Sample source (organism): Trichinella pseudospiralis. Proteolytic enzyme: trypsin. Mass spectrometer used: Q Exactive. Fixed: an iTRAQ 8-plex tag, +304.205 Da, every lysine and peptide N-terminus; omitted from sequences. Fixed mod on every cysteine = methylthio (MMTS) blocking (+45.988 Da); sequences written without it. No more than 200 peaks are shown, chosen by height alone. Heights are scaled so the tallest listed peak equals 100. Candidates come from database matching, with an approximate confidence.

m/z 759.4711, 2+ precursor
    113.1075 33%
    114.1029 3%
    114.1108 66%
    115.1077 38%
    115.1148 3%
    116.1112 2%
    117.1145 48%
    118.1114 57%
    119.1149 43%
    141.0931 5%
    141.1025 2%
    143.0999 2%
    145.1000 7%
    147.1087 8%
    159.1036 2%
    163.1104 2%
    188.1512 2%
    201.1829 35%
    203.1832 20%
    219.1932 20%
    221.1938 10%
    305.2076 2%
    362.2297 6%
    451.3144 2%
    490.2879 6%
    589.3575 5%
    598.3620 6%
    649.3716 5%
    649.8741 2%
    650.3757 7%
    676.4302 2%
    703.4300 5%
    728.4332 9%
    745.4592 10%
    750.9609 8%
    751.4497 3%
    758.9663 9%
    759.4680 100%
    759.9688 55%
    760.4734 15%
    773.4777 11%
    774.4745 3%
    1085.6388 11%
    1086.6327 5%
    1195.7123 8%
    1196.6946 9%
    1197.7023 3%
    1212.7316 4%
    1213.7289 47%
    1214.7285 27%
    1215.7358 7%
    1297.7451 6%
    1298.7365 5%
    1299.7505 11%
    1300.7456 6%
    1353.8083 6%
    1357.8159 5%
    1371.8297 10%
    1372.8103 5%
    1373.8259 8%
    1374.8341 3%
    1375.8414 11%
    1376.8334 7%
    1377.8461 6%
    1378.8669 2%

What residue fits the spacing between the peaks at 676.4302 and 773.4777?
Peak-to-peak difference 97.0475; matches proline (P), residue mass 97.0528.

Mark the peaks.
451.3144 = y1; 676.4302 = y4; 773.4777 = y5; 362.2297 = b1; 490.2879 = b2; 589.3575 = b3; 745.4592 = b4; 728.4332 = b4-NH3; 750.9609 = precursor-NH3^2; 759.4680 = precursor^2; 113.1075 = reporter; 114.1029 = reporter; 114.1108 = reporter; 115.1077 = reporter; 115.1148 = reporter; 116.1112 = reporter; 117.1145 = reporter; 118.1114 = reporter; 119.1149 = reporter; 759.9688 = precursor^2 isotope; 760.4734 = precursor^2 2nd isotope; 774.4745 = y5 isotope

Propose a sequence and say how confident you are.
GQVRPPAGK
Confidence: very strong, 99%

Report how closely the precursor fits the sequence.
The deviation from the calculated m/z of 759.4722 is -1.5 ppm.

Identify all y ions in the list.
y1, y4 and y5.

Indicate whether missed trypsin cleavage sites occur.
There are none.